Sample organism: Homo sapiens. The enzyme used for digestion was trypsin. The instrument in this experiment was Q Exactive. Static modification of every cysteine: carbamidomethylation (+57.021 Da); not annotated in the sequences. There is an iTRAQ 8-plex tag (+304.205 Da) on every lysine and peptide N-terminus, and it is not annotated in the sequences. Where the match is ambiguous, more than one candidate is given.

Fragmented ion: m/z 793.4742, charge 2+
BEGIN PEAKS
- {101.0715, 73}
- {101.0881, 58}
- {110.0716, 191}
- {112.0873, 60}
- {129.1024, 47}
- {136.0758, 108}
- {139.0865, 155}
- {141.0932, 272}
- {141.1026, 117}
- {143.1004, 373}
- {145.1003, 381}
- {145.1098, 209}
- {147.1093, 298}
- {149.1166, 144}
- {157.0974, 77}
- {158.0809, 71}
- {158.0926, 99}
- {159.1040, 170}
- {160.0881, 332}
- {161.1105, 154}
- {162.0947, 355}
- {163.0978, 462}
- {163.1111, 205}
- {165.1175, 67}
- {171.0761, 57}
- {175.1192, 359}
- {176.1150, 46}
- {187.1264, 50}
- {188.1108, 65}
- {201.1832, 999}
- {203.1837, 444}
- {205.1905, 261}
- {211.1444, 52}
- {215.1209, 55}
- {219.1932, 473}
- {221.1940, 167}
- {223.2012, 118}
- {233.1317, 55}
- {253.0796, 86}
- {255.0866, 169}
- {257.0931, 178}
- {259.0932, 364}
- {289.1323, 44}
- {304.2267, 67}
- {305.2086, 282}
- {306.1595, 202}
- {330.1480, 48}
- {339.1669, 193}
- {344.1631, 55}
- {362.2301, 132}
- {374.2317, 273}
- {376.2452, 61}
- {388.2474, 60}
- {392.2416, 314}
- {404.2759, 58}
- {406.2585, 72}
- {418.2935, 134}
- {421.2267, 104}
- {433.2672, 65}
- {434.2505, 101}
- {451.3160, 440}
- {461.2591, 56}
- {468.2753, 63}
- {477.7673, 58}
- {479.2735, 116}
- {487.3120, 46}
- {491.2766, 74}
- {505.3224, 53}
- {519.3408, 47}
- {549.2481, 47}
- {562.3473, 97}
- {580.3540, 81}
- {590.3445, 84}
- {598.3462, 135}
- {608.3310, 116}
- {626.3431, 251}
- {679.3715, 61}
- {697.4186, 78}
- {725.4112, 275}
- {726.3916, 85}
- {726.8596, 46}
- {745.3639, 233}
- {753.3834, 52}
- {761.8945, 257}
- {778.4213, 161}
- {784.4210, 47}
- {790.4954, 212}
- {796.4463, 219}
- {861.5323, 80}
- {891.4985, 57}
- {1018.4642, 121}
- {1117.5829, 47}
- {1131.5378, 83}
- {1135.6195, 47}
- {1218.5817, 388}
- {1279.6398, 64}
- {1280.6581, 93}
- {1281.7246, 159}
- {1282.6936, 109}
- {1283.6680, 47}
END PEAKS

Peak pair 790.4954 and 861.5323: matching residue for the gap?
Between the peaks lies a gap of 71.0369, matching alanine (A), for which the residue mass is 71.0371.

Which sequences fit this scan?
SSFVAPLEK
How sure: very strong

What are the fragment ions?
451.3160,y1
580.3540,y2
790.4954,y4
861.5323,y5
392.2416,b1
479.2735,b2
626.3431,b3
725.4112,b4
796.4463,b5
1135.6195,b8
562.3473,y2-H2O
461.2591,b2-H2O
608.3310,b3-H2O
598.3462,a3
697.4186,a4
305.2086,cleaved tag